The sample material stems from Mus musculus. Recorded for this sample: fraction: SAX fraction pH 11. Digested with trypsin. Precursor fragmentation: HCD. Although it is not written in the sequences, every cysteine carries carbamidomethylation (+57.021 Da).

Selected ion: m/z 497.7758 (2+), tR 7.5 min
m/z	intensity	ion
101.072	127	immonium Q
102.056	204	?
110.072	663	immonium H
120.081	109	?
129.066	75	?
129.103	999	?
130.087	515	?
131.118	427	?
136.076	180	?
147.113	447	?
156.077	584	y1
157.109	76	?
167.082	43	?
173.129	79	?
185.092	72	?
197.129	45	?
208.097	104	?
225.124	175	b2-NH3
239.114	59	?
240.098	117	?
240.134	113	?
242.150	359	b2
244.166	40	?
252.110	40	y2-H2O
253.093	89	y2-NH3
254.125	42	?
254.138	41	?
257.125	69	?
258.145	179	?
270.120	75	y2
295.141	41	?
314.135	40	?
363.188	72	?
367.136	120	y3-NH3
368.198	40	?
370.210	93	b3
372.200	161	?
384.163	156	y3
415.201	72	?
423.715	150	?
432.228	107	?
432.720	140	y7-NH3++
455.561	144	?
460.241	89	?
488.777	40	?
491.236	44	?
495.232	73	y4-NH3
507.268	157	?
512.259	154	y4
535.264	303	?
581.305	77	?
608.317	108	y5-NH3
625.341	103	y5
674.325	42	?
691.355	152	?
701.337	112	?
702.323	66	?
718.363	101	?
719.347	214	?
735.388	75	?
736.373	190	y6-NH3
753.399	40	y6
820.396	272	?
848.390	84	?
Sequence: IQQLKNNH (99%)
Modified residues: none | Elemental formula: C42H71N15O13 | Matched intensity: 33% | Bond coverage: 6 of 7 | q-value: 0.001 | Measured neutral mass: 993.537 Da